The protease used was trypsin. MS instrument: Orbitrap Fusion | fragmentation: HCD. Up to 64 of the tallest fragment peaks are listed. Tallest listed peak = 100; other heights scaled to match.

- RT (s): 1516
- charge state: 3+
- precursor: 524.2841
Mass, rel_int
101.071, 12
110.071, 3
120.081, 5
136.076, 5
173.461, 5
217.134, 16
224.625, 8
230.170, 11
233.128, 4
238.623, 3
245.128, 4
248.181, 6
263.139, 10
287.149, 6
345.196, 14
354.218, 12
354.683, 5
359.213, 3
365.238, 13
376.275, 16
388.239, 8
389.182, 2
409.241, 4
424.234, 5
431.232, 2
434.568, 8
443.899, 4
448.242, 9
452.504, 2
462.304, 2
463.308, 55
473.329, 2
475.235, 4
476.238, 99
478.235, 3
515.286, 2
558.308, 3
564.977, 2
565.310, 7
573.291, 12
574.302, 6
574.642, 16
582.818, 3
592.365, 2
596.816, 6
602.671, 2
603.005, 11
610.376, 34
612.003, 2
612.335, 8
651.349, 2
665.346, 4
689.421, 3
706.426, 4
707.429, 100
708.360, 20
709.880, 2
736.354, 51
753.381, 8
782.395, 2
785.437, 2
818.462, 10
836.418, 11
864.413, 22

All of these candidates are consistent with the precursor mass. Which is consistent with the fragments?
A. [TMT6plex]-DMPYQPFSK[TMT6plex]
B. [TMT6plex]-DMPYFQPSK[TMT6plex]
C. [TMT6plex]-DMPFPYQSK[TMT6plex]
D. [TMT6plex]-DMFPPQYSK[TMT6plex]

It is A, [TMT6plex]-DMPYQPFSK[TMT6plex]. Counting the matched b and y ions gives 10 for A, 6 for B, 5 for C and 4 for D.

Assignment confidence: 99%
Assignments:
376.28: y1
463.31: y2
610.38: y3
707.43: y4
354.22: y4++
345.20: b1
476.24: b2
573.29: b3
736.35: b4
864.41: b5
592.37: y3-H2O
689.42: y4-H2O
818.46: y5-NH3
409.24: y5-H2O++
448.24: a2
708.36: a4
836.42: a5
217.13: int. PF-CO
245.13: int. PF
389.18: int. PYQ
101.07: immonium Q
120.08: immonium F
136.08: immonium Y
230.17: tag ion